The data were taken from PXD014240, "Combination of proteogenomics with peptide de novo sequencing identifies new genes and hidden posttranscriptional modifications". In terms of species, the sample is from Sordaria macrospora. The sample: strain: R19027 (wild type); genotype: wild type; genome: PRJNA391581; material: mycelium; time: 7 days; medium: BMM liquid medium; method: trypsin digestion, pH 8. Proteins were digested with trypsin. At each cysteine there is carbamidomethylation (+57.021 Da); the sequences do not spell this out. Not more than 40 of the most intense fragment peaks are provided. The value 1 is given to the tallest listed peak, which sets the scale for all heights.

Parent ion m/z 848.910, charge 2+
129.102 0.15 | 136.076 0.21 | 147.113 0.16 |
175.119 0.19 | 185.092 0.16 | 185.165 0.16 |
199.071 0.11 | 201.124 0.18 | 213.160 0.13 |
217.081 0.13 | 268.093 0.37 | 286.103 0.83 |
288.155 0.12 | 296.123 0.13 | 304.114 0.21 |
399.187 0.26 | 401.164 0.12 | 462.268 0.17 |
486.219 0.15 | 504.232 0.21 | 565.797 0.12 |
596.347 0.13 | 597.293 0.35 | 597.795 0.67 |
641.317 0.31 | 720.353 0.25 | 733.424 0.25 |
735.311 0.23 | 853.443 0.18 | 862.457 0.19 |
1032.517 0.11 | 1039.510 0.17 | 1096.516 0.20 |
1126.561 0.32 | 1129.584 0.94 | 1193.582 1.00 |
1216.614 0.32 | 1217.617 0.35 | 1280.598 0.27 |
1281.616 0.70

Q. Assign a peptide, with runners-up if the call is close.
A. DTSLSPSM(ox)ESALSSLR (almost certain)

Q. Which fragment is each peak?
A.
- y1, 175.119
- y4, 462.268
- y7, 733.424
- y8, 862.457
- y10, 1096.516
- y11, 1193.582
- y11++, 597.293
- y12, 1280.598
- b2, 217.081
- b3, 304.114
- b5, 504.232
- y11-CH4SO, 1129.584
- y12-CH4SO, 1216.614
- b2-H2O, 199.071
- b3-H2O, 286.103
- b4-H2O, 399.187
- b5-H2O, 486.219
- int(SP), 185.092
- int(SL), 201.124
- int(SLS), 288.155
- y12-CH4SO isotope, 1217.617

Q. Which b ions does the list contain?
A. b2, b3 and b5.

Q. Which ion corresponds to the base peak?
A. The peak at m/z 1193.582 is assigned to y11, which represents the last 11 residues (PSMESALSSLR), charge 1+.

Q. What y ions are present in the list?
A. y1, y4, y7, y8, y10, y11 and y12.